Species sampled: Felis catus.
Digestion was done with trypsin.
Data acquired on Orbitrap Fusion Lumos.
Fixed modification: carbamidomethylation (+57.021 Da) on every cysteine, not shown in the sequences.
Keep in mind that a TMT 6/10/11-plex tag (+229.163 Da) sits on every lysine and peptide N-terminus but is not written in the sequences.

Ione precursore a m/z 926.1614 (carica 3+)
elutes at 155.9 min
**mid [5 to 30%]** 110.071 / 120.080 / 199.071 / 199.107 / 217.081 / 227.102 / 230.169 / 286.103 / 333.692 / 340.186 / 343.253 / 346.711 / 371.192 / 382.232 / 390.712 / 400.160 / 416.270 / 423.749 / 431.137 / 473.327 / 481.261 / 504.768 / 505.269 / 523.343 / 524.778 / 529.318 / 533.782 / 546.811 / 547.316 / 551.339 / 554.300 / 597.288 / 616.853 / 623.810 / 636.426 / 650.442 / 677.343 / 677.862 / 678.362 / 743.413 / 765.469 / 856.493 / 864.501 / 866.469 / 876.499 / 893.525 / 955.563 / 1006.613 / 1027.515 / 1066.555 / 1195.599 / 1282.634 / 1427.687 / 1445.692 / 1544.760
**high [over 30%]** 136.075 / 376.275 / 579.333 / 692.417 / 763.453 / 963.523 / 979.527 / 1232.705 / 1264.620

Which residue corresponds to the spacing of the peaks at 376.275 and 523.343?
The spacing comes out at 147.068. That corresponds to phenylalanine (F), residue mass 147.068.

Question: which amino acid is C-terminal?
Lysine, written K.

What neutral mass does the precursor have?
It comes to 2775.462 Da, via (m/z − 1.00728) × 3.

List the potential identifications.
  SVYIATDSESYVPEIQELFK - 99%

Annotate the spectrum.
| m/z | ion |
|---|---|
| 120.080 | F immonium |
| 136.075 | Y immonium |
| 199.071 | internal-TD-H2O |
| 199.107 | internal-PE-CO |
| 217.081 | internal-TD |
| 227.102 | internal-PE |
| 230.169 | whole tag |
| 340.186 | internal-PEI |
| 371.192 | internal-EIQ |
| 376.275 | y1 |
| 416.270 | b2 |
| 523.343 | y2 |
| 551.339 | a3 |
| 579.333 | b3 |
| 597.288 | internal-PEIQE |
| 616.853 | y8(2+) |
| 636.426 | y3 |
| 692.417 | b4 |
| 763.453 | b5 |
| 765.469 | y4 |
| 864.501 | b6 |
| 876.499 | y5-NH3 |
| 893.525 | y5 |
| 979.527 | b7 |
| 1006.613 | y6 |
| 1066.555 | b8 |
| 1195.599 | b9 |
| 1232.705 | y8 |
| 1264.620 | b10-H2O |
| 1282.634 | b10 |
| 1427.687 | b11-H2O |
| 1445.692 | b11 |
| 1544.760 | b12 |